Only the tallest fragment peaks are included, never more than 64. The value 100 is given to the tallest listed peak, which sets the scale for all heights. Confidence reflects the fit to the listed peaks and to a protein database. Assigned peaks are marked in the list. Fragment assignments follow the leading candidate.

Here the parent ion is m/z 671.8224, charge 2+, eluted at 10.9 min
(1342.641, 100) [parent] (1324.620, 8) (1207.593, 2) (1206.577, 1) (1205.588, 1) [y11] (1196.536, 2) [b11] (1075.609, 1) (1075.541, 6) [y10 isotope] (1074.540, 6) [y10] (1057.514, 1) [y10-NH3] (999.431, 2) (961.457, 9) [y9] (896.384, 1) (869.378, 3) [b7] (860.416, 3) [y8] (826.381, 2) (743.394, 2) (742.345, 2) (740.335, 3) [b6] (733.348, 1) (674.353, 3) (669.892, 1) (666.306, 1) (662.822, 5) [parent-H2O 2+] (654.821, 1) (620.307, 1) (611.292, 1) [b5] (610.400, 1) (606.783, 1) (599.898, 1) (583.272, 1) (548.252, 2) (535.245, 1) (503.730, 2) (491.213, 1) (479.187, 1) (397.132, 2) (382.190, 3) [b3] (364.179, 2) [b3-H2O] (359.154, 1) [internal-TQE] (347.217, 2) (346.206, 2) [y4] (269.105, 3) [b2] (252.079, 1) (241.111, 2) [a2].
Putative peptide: HMLTQEEQAGAK (0.99)
Modifications: none | Molecular formula: C55H91N17O20S | Calculated monoisotopic mass: 1341.6347 Da | Precursor mass error: -3.3 ppm | Intensity explained: 77% | Backbone bonds with an ion: 9 of 11 | Observed mass: 1341.630 Da

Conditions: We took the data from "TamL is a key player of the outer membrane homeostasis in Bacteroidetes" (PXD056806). The sample was prepared from Flavobacterium johnsoniae. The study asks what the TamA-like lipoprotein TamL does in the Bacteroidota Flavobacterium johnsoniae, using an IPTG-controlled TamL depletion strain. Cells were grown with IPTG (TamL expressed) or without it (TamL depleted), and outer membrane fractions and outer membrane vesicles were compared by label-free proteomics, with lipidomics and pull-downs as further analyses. Conditions of this sample: medium: CYE medium. Protease used: trypsin. Data were collected on timsTOF Pro.